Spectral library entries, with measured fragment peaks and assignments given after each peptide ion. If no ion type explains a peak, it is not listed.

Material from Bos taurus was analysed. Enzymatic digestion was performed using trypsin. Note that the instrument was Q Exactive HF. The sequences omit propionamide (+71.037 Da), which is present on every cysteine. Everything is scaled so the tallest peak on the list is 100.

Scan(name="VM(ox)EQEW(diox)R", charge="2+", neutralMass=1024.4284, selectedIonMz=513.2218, msms=[(72.081, 100, "immonium V"), (779.331, 80, "y5"), (175.118, 46, "y1"), (247.110, 39, "b2"), (650.291, 31, "y4"), (183.112, 31, "b2-CH4SO"), (431.687, 23, "y6-CH4SO^2"), (463.689, 18, "y6^2"), (84.045, 16, "immonium E-H2O"), (393.188, 14, "y2")])
Chance of being right: 90%